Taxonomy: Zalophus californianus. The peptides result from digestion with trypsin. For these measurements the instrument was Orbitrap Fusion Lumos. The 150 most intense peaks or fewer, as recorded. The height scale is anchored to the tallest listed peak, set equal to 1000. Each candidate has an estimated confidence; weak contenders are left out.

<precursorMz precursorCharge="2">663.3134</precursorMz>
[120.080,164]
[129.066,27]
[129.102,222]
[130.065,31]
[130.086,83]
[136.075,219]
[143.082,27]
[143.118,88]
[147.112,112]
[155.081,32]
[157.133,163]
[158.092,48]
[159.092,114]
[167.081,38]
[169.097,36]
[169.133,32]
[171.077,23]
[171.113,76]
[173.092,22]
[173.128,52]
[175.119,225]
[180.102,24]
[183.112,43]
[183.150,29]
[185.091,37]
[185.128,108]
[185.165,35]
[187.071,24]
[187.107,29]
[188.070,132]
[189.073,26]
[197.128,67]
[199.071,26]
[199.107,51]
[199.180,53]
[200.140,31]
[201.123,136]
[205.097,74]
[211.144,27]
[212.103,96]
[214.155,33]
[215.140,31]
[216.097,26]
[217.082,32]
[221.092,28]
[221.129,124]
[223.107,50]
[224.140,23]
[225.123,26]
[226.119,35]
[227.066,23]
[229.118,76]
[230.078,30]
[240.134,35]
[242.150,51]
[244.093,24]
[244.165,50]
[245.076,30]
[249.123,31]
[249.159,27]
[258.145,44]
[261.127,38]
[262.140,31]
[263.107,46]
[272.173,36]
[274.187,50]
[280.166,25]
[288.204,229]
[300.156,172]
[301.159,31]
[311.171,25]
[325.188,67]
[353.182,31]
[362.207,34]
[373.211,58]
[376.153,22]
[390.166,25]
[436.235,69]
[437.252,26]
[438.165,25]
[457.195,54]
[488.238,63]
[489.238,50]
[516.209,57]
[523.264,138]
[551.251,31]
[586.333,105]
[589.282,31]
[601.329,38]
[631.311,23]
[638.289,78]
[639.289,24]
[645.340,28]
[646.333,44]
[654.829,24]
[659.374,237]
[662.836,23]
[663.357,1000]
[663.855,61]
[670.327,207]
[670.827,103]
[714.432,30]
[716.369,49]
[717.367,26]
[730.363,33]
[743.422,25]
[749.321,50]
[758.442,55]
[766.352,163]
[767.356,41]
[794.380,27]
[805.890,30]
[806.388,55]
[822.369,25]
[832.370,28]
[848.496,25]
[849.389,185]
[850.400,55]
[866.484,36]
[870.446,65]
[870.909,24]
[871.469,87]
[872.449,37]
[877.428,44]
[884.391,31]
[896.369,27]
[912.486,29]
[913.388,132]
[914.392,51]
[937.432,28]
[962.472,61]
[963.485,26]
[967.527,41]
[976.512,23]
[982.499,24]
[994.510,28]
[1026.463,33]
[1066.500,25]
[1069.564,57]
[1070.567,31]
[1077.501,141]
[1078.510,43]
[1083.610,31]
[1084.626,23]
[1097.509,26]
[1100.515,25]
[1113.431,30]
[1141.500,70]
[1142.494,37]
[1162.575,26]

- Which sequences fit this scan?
  ALDIM[Oxidation]QDSFNR (very strong, 99%)

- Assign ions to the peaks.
  Imm-F = 120.080, a2 = 157.133, y1-NH3 = 158.092, y1 = 175.119, b2 = 185.128, b3 = 300.156, b3 iso1 = 301.159, internal DIM[Oxidation] = 376.153, y3 = 436.235, y7(2+) = 457.195, internal LDIM[Oxidation] = 489.238, y4 = 523.264, precursor-CH4SO(2+) = 631.311, y5 = 638.289, y5 iso1 = 639.289, b6-H2O = 670.327, y6-NH3 = 749.321, y6 = 766.352, y6 iso1 = 767.356, y7-CH4SO = 849.389, y7-CH4SO iso1 = 850.400, y7-NH3 = 896.369, y7 = 913.388, y7 iso1 = 914.392, y8-CH4SO = 962.472, y8 = 1026.463, y9-CH4SO = 1077.501, y9-CH4SO iso1 = 1078.510, y9 = 1141.500, y9 iso1 = 1142.494

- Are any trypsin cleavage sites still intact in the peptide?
  No missed sites.

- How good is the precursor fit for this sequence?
  Theoretical m/z 663.3114; mass error +3.1 ppm.